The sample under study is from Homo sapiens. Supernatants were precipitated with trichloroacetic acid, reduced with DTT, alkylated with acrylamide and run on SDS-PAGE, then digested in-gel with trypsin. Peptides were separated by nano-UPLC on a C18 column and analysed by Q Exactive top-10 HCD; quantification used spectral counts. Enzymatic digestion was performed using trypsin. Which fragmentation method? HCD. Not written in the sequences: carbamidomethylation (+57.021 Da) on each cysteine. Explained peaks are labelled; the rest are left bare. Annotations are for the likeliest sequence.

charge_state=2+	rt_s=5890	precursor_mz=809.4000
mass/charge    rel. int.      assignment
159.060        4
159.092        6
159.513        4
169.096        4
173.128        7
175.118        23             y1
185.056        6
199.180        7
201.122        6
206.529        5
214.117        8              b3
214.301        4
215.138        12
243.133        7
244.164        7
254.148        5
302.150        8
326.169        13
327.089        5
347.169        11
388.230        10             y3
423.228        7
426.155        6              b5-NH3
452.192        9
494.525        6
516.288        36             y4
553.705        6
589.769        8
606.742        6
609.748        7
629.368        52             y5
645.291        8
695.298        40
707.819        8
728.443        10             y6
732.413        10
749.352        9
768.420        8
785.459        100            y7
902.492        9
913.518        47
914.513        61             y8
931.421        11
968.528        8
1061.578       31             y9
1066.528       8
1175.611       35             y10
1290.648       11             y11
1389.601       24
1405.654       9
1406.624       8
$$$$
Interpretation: GGVNDNFQ(deam)GVLQNVR
Conf.: 0.95
Mods: deamidation on Q8
Elemental formula: C68H108N22O24
Error: -3.2 ppm
Intensity explained: 50%
Bond coverage: 11 of 14
Protein: Thrombospondin-1 (THBS1, P07996)
Location: 202-216